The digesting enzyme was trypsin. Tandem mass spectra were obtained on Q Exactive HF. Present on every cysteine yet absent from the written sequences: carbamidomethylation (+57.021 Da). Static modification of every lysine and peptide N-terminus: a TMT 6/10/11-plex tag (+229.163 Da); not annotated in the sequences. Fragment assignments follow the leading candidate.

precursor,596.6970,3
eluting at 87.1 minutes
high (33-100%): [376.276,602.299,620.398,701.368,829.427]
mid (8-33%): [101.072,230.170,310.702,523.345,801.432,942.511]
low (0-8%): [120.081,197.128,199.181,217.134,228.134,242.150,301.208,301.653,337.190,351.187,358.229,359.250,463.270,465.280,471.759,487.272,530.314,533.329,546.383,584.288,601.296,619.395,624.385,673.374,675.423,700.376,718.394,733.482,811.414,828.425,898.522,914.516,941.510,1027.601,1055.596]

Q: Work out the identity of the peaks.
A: 101.072 imm. Q, 120.081 imm. F, 228.134 internal VQ, 230.170 whole tag, 242.150 internal QL, 301.208 b1, 310.702 y3++, 358.229 b2, 359.250 y1-NH3, 376.276 y1, 487.272 b3, 523.345 y2, 584.288 b4-H2O, 602.299 b4, 620.398 y3, 673.374 a5, 701.368 b5, 733.482 y4, 801.432 a6, 811.414 b6-H2O, 829.427 b6, 914.516 a7, 942.511 b7, 1027.601 a8, 1055.596 b8

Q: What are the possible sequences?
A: AGEDVQLLIPFK
ID confidence: 0.99

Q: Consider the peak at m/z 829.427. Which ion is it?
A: For m/z 829.427, the assignment is b6: the first 6 residues (AGEDVQ), charge 1+.